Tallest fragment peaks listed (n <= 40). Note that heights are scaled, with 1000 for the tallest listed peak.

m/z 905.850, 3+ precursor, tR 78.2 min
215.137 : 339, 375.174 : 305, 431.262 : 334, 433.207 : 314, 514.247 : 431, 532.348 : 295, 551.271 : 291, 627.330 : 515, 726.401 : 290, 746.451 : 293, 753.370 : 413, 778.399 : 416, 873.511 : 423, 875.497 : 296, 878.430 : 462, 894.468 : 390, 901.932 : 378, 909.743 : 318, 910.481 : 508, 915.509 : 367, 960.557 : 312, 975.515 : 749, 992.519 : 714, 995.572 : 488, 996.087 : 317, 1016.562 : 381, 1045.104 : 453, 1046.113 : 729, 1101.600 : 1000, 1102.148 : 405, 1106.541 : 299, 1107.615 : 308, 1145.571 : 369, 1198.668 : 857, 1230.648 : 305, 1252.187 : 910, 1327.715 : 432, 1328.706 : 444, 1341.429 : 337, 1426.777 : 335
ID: VLDDAIVANLNSVIHANNAIVVSLLK
Confidence in the match: weak
Observed mass: 2714.528 Da
Marked peaks:
m/z 1252.187: y24^2+
m/z 627.330: b6
m/z 995.572: y19^2+
m/z 1045.104: y20^2+
m/z 514.247: b5
m/z 726.401: b7

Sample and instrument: Derived from Arabidopsis thaliana. Sample details: extract: IgG bead affinity purification, in-gel tryptic digest. The sample was digested using trypsin. Analysis was carried out on maXis.